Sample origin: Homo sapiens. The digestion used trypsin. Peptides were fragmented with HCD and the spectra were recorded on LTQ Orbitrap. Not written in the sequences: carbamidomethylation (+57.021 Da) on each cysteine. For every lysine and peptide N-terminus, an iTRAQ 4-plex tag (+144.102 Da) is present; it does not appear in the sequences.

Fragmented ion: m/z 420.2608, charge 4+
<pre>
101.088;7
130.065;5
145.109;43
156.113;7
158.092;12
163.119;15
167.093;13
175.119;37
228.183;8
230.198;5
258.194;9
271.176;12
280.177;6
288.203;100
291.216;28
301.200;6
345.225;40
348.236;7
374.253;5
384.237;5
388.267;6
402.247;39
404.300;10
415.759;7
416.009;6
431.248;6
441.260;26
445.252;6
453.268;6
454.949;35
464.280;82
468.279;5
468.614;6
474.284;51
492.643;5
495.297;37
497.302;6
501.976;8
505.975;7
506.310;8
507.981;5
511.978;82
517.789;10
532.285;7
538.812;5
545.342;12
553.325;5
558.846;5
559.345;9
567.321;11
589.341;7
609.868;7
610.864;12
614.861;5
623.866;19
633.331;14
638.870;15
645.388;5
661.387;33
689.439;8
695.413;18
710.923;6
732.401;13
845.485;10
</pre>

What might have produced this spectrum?
  LVTSKGDKELR, 99%

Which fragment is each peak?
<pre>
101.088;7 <unknown>
130.065;5 <unknown>
145.109;43 <whole tag>
156.113;7 <unknown>
158.092;12 <y1-NH3>
163.119;15 <unknown>
167.093;13 <unknown>
175.119;37 <y1>
228.183;8 <unknown>
230.198;5 <a1>
258.194;9 <b1>
271.176;12 <y2-NH3>
280.177;6 <unknown>
288.203;100 <y2>
291.216;28 <unknown>
301.200;6 <unknown>
345.225;40 <y4(2+)>
348.236;7 <unknown>
374.253;5 <int. KE-CO>
384.237;5 <int. KE-H2O>
388.267;6 <unknown>
402.247;39 <int. KE>
404.300;10 <unknown>
415.759;7 <precursor-H2O(4+)>
416.009;6 <precursor-NH3(4+)>
431.248;6 <y6(2+)>
441.260;26 <y9(3+)>
445.252;6 <int. KGD>
453.268;6 <unknown>
454.949;35 <unknown>
464.280;82 <b9(3+)>
468.279;5 <unknown>
468.614;6 <unknown>
474.284;51 <y10(3+)>
492.643;5 <unknown>
495.297;37 <b7(2+)>
497.302;6 <unknown>
501.976;8 <b10(3+)>
505.975;7 <unknown>
506.310;8 <unknown>
507.981;5 <unknown>
511.978;82 <unknown>
517.789;10 <unknown>
532.285;7 <int. SKGD>
538.812;5 <unknown>
545.342;12 <b4>
553.325;5 <unknown>
558.846;5 <unknown>
559.345;9 <unknown>
567.321;11 <unknown>
589.341;7 <unknown>
609.868;7 <unknown>
610.864;12 <y8(2+)>
614.861;5 <unknown>
623.866;19 <unknown>
633.331;14 <unknown>
638.870;15 <unknown>
645.388;5 <unknown>
661.387;33 <y9(2+)>
689.439;8 <y4>
695.413;18 <unknown>
710.923;6 <y10(2+)>
732.401;13 <unknown>
845.485;10 <unknown>
</pre>

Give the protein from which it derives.
Fibrinogen alpha chain (FGA, P02671), residues 433 to 443.

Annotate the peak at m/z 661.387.
That peak, m/z 661.387, is y9(2+): the last 9 residues (TSKGDKELR), charge 2+.

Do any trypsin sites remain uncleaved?
2, located after K5 and K8.